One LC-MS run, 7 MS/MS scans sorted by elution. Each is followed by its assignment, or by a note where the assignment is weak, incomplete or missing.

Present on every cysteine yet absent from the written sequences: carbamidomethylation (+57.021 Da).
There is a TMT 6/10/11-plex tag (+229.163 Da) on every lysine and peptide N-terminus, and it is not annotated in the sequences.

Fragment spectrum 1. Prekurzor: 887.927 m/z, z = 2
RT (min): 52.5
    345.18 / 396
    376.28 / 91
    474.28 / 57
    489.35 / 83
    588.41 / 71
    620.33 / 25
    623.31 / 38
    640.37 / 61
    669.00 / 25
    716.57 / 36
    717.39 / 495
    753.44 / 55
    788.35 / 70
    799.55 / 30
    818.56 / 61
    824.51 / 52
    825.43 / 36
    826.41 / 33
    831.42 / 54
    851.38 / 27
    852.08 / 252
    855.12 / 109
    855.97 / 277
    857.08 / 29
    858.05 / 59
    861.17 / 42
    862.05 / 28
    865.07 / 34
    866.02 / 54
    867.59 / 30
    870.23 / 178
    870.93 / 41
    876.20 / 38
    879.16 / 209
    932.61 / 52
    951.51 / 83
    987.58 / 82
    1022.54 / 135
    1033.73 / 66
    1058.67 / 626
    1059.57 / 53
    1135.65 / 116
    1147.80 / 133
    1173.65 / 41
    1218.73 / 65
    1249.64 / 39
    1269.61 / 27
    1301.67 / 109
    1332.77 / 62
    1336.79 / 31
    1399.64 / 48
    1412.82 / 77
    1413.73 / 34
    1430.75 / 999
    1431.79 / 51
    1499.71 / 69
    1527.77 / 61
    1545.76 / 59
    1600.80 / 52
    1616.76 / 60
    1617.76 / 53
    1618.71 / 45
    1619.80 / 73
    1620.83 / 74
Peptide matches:
1. N[Deamidated]EQDAYAINSYTR	99%
Observed mass: 1773.839 Da | Order not fixed by the main ion series: none
Ion assignments: 640.37 = y_5, 753.44 = y_6, 824.51 = y_7, 987.58 = y_8, 1058.67 = y_9, 1173.65 = y_10, 1301.67 = y_11, 1430.75 = y_12, 345.18 = b_1, 474.28 = b_2, 717.39 = b_4, 788.35 = b_5, 951.51 = b_6, 1022.54 = b_7, 1135.65 = b_8, 1249.64 = b_9, 1336.79 = b_10, 1499.71 = b_11, 1600.80 = b_12, 623.31 = y_5-NH3, 1412.82 = y_12-H2O, 879.16 = parent-H2O++, 825.43 = y_7 iso1, 1059.57 = y_9 iso1, 1431.79 = y_12 iso1

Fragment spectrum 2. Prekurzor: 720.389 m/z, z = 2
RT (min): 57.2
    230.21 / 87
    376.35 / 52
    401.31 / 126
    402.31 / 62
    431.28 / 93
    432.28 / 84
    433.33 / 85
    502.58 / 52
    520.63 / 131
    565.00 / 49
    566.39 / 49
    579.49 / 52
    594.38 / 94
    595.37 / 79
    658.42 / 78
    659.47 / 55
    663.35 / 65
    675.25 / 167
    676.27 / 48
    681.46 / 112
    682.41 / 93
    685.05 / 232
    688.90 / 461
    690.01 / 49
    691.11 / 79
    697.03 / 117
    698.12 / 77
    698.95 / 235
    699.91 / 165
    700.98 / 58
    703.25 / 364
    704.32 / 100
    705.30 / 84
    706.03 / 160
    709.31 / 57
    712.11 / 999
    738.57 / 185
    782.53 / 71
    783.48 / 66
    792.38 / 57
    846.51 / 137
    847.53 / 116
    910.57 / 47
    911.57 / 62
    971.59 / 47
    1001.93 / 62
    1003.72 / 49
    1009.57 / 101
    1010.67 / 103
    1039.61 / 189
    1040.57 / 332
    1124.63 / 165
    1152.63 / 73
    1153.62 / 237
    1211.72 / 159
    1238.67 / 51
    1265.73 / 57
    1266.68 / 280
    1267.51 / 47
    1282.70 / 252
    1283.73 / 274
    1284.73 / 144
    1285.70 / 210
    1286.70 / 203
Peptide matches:
1. SNYSTQELLR	99%
Observed mass: 1438.763 Da | Order not fixed by the main ion series: S1-N2
Ion assignments: 401.31 = y_3, 658.42 = y_5, 846.51 = y_7, 1009.57 = y_8, 431.28 = b_2, 594.38 = b_3, 681.46 = b_4, 782.53 = b_5, 910.57 = b_6, 1039.61 = b_7, 1152.63 = b_8, 1265.73 = b_9, 663.35 = b_4-H2O, 566.39 = a_3, 1124.63 = a_8

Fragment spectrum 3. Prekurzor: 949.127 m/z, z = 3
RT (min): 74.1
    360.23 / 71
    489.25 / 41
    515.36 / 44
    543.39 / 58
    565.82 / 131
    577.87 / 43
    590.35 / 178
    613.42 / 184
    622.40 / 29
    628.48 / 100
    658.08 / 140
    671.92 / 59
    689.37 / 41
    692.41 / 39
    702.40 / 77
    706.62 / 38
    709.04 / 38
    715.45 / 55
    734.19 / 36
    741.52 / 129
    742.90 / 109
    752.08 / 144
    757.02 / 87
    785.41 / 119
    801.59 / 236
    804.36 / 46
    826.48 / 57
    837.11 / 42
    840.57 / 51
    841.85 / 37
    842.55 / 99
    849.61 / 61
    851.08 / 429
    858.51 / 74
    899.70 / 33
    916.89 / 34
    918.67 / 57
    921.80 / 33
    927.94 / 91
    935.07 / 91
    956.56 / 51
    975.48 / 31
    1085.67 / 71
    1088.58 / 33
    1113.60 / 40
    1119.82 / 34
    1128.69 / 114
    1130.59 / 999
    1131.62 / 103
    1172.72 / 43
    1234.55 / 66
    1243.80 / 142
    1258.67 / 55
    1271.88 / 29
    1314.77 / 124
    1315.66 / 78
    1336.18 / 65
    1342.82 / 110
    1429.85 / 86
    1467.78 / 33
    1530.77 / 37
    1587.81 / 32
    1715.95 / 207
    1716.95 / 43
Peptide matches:
1. EGVILTNESAAS[Formyl]TGQPDNDVTEGQR	75%
2. EGVILTNES[Formyl]AASTGQPDNDVTEGQR	5%
Observed mass: 2844.359 Da
Ion assignments (best match): 360.23 = y_3, 489.25 = y_4, 590.35 = y_5, 689.37 = y_6, 804.36 = y_7, 1130.59 = y_10, 565.82 = y_10++, 1258.67 = y_11, 709.04 = y_13++, 515.36 = b_3, 628.48 = b_4, 741.52 = b_5, 842.55 = b_6, 956.56 = b_7, 1085.67 = b_8, 1172.72 = b_9, 1314.77 = b_11, 1429.85 = b_12, 715.45 = b_12++, 1530.77 = b_13, 1587.81 = b_14, 1715.95 = b_15, 858.51 = b_15++, 1128.69 = b_20++, 1336.18 = b_24++, 1113.60 = y_10-NH3, 706.62 = b_12-H2O++, 757.02 = b_13-H2O++, 785.41 = b_14-H2O++, 849.61 = b_15-H2O++, 658.08 = b_11++ or y_12++, 1243.80 = b_10 or b_22++, 1131.62 = y_10 iso1, 1716.95 = b_15 iso1

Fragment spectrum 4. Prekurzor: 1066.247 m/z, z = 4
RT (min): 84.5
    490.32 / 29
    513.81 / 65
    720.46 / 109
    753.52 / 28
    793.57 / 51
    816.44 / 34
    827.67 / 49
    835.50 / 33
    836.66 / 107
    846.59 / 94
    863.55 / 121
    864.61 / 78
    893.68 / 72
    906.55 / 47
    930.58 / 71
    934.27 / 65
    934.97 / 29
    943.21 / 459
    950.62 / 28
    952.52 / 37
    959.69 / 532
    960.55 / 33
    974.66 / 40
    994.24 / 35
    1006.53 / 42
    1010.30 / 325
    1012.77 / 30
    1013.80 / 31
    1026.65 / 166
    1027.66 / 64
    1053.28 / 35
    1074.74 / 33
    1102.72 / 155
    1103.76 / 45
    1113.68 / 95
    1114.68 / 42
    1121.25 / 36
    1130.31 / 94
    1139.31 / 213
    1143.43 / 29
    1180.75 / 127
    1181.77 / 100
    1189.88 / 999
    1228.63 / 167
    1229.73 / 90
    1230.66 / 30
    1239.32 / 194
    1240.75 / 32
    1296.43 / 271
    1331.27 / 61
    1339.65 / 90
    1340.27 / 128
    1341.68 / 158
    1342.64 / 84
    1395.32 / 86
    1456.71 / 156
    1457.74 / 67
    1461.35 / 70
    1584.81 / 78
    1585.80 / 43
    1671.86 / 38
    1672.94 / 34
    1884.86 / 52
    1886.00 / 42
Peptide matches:
1. QIS[Formyl]YNYSDLDQSNVTEETPEGEEHHPVADTENK	80%
Observed mass: 4260.959 Da
Ion assignments: 490.32 = y_2, 720.46 = y_4, 835.50 = y_5, 906.55 = y_6, 1102.72 = y_8, 753.52 = y_11++, 846.59 = y_13++, 959.69 = y_15++, 1010.30 = y_16++, 1074.74 = y_17++, 1139.31 = y_18++, 1189.88 = y_19++, 1239.32 = y_20++, 1339.65 = y_22++, 1461.35 = y_24++, 863.55 = b_5, 1026.65 = b_6, 1228.63 = b_8, 1341.68 = b_9, 1456.71 = b_10, 1584.81 = b_11, 1671.86 = b_12, 836.66 = b_12++, 1884.86 = b_14, 943.21 = b_14++, 1130.31 = y_18-H2O++, 1180.75 = y_19-H2O++, 1113.68 = b_7 or b_17-H2O++, 1296.43 = y_21++ or b_32+++, 864.61 = b_5 iso1, 1027.66 = b_6 iso1, 1103.76 = y_8 iso1, 1229.73 = b_8 iso1, 1342.64 = b_9 iso1, 1457.74 = b_10 iso1, 1585.80 = b_11 iso1, 1672.94 = b_12 iso1, 1886.00 = b_14 iso1

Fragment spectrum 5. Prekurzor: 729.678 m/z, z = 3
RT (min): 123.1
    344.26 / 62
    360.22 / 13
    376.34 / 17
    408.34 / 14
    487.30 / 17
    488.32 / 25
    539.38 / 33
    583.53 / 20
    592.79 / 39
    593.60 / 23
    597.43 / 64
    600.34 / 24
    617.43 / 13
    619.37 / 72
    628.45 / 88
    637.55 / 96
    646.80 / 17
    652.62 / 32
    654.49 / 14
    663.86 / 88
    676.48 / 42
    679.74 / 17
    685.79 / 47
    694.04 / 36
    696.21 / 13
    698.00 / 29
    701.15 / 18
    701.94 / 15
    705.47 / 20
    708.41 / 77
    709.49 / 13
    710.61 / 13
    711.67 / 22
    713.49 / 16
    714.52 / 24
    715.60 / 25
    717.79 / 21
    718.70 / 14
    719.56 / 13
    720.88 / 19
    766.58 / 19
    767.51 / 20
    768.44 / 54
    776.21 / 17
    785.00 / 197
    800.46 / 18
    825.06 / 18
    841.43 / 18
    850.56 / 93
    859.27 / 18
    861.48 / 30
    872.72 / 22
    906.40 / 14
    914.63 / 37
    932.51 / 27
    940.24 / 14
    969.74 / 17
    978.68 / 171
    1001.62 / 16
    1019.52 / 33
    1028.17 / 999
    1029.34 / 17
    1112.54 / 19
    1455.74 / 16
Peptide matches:
1. NPGVGNGDDEAAELMQQVN	90%
Observed mass: 2186.012 Da | Order not fixed by the main ion series: P2-V4, G5-N6, G7-E10
Ion assignments: 488.32 = y_4, 619.37 = y_5, 861.48 = y_7, 932.51 = y_8, 344.26 = b_1, 597.43 = b_4, 768.44 = b_6, 592.79 = b_10++, 628.45 = b_11++, 663.86 = b_12++, 1455.74 = b_13, 785.00 = b_14++, 850.56 = b_15++, 978.68 = b_17++, 1028.17 = b_18++, 714.52 = y_6-H2O, 637.55 = b_5-NH3

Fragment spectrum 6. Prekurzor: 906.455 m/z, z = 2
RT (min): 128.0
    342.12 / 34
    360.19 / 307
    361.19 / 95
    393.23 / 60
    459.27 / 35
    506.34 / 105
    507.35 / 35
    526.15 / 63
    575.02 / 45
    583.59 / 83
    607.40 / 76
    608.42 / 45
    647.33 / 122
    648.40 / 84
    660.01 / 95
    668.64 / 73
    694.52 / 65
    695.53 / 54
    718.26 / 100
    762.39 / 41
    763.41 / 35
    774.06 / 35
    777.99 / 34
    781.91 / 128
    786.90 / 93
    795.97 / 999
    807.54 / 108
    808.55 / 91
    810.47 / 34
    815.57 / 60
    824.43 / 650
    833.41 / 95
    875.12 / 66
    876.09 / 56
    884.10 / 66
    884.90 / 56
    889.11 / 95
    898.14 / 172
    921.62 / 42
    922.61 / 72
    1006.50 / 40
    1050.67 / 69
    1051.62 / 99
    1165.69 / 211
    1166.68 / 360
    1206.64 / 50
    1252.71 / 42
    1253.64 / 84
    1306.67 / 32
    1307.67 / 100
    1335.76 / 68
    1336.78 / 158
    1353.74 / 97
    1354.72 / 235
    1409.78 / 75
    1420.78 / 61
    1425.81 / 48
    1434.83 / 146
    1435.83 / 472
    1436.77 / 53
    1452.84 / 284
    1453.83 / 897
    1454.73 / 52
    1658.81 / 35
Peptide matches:
1. YITSLNEDSTVHGF	99%
Observed mass: 1810.895 Da | Order not fixed by the main ion series: H12-F14
Ion assignments: 360.19 = y_3, 459.27 = y_4, 647.33 = y_6, 762.39 = y_7, 1306.67 = y_12, 393.23 = b_1, 506.34 = b_2, 607.40 = b_3, 694.52 = b_4, 807.54 = b_5, 921.62 = b_6, 1050.67 = b_7, 1165.69 = b_8, 1252.71 = b_9, 1353.74 = b_10, 1452.84 = b_11, 342.12 = y_3-H2O, 1335.76 = b_10-H2O, 1336.78 = b_10-NH3, 1434.83 = b_11-H2O, 1435.83 = b_11-NH3, 361.19 = y_3 iso1, 507.35 = b_2 iso1, 1436.77 = b_11-NH3 iso1

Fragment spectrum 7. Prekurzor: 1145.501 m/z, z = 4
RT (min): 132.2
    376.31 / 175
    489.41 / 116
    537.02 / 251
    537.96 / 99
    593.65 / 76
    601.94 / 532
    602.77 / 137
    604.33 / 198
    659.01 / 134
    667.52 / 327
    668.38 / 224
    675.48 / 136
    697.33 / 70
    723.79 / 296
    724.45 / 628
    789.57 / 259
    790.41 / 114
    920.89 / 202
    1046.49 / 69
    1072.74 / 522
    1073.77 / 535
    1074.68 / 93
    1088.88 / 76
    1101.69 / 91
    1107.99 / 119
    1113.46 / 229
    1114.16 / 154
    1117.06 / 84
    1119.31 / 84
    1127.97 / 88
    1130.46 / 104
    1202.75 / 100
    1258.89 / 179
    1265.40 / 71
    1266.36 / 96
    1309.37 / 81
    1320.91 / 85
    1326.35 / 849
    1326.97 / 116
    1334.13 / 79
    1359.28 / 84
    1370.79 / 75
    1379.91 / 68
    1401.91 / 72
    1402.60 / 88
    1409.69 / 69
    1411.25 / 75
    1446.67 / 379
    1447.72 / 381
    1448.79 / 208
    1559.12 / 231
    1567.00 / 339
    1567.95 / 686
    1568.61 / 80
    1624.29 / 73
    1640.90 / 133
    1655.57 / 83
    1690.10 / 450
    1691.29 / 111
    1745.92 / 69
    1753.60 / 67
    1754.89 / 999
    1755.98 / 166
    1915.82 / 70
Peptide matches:
1. HFSEDNNEMIPM[Oxidation]ECDSFCSDQNESEVEPSVNADLK via the M+1 peak	85%
Observed mass: 4577.975 Da (M+1 peak) | Order not fixed by the main ion series: H1-N7, P11-E27, P28-V30
Ion assignments: 376.31 = y_1, 489.41 = y_2, 604.33 = y_3, 675.48 = y_4, 789.57 = y_5, 1072.74 = y_8, 537.02 = y_8++, 1567.00 = y_25++, 1073.77 = b_7, 1202.75 = b_8, 601.94 = b_8++, 667.52 = b_9++, 1446.67 = b_10, 723.79 = b_10++, 1915.82 = y_31-H2O++, 790.41 = y_5 iso1, 1074.68 = b_7 iso1, 1447.72 = b_10 iso1

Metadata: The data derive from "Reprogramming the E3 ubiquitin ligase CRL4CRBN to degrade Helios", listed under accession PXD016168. Species sampled: Homo sapiens. Urea lysis, reduction/alkylation, methanol/chloroform precipitation, LysC/trypsin digestion, TMT 11-plex labelling, high-pH reversed-phase fractionation into 24 pooled fractions; nanoLC 190 min gradient on Orbitrap Fusion Lumos. Sample details: run type: fraction series; strain: Jurkat; material: cells; health: T-cell acute lymphoblastic leukemia cell line; time: 4 hours; tmt channels: vehicle (DMSO) x3, ALV1 1 µM, ALV2 1 µM; fraction: 14. Peptides were produced with trypsin as the protease. The fragmentation method was CID, and the measurements were made on Orbitrap Fusion Lumos. MS2 resolution: low (0.5 m/z tolerance).